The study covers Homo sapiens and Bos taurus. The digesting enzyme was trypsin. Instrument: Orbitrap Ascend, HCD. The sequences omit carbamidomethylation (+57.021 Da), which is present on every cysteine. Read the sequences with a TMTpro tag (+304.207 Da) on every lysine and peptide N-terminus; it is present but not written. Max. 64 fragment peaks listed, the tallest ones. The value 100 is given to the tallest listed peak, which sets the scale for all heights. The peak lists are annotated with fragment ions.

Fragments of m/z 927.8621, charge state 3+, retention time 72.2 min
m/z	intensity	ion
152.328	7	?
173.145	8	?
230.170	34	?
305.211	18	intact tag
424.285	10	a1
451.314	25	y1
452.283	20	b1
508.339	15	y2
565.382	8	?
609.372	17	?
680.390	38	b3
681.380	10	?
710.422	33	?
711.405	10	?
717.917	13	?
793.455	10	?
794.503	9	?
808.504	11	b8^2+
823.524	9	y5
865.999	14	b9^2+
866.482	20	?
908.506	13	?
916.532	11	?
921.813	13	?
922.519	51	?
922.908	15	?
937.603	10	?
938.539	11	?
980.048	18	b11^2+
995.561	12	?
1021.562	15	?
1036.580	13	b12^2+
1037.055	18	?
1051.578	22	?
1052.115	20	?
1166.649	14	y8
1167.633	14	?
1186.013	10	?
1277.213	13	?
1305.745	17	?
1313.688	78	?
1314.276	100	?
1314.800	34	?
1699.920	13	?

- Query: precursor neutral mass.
  Taking the proton mass 1.00728 off the m/z and then multiplying by 3 gives 2780.564 Da.

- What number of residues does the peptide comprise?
  Length: 16 residues.

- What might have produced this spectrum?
  FLDINLYKDNNITTGK
Probability correct: 99%